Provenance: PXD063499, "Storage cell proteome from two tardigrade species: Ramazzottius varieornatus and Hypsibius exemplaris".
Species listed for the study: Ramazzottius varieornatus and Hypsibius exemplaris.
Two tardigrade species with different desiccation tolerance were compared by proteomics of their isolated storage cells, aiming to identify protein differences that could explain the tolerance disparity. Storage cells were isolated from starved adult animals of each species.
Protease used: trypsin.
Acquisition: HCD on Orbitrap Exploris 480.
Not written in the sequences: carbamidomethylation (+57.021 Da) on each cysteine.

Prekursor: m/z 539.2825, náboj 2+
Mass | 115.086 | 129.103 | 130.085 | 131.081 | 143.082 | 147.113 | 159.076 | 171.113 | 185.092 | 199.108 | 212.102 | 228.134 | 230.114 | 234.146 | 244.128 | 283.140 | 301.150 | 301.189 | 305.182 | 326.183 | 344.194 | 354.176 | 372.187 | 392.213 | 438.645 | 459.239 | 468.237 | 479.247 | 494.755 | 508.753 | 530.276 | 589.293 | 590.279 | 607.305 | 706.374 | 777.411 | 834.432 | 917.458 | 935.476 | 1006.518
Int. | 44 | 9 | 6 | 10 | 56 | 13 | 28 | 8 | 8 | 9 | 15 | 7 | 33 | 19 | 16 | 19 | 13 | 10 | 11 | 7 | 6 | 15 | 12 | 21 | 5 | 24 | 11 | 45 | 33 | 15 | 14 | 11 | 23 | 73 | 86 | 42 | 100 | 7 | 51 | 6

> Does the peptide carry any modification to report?
No modification to report.

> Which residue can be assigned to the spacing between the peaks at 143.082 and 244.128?
Gap of 101.046 observed, consistent with residue mass 101.048 for threonine (T).

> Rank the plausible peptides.
AATGAVQSSASK, 0.99

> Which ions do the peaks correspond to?
115.086  a2+
129.103  y1-H2O+
130.085  y1-NH3+
131.081  TG-CO internal
143.082  b2+
147.113  y1+
159.076  TG internal
171.113  AV internal
212.102  ATG-H2O internal
228.134  VQ internal
230.114  ATG internal
234.146  y2+
244.128  b3+
283.140  b4-H2O+
301.150  b4+
305.182  y3+
344.194  a5+
354.176  b5-H2O+
372.187  b5+
392.213  y4+
459.239  y10-H2O++
479.247  y5+
494.755  y11-H2O++
530.276  p-H2O++
589.293  y6-H2O+
590.279  y6-NH3+
607.305  y6+
706.374  y7+
777.411  y8+
834.432  y9+
935.476  y10+
1006.518  y11+